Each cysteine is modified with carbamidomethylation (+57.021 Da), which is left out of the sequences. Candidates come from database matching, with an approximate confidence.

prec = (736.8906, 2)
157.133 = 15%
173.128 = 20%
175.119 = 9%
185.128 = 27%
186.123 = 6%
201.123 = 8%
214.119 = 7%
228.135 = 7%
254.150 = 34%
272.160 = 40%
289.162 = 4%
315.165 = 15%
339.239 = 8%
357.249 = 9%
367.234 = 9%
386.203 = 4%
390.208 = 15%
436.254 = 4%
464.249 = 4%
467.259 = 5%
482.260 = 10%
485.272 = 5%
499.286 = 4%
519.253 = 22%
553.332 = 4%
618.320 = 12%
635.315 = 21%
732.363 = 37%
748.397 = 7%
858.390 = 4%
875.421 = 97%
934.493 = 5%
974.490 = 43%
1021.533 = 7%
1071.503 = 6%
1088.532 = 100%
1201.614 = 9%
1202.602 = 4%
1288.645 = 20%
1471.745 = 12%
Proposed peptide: LASINVE[Methyl]NVETNR 0.90
PTMs: methylation on E7
Molecular formula: C61H105N19O23
Theoretical neutral mass: 1471.7631 Da
Precursor error: +2.4 ppm
Bond coverage: 11 of 12
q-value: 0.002
Precursor neutral mass: 1471.767 Da
Order not fixed by the main ion series: L1-A2
Annotated peaks:
- 157.133: a2
- 173.128: internal SI-CO
- 175.119: y1
- 185.128: b2
- 186.123: internal NV-CO
- 201.123: internal SI
- 214.119: internal NV
- 228.135: internal IN
- 254.150: b3-H2O
- 272.160: b3
- 289.162: y2
- 315.165: internal SIN
- 367.234: b4-H2O
- 386.203: internal ASIN
- 390.208: y3
- 482.260: b5-NH3
- 499.286: b5
- 519.253: y4
- 618.320: y5
- 732.363: y6
- 858.390: y7-NH3
- 875.421: y7
- 974.490: y8
- 1071.503: y9-NH3
- 1088.532: y9
- 1201.614: y10
- 1288.645: y11

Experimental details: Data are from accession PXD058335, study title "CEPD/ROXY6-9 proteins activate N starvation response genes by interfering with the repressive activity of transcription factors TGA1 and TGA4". Sample origin: Arabidopsis thaliana. Cleaved with trypsin. Acquisition was done on Q Exactive HF. Multiply charged fragments may be listed at their singly charged m/z, since the data were charge-deconvoluted.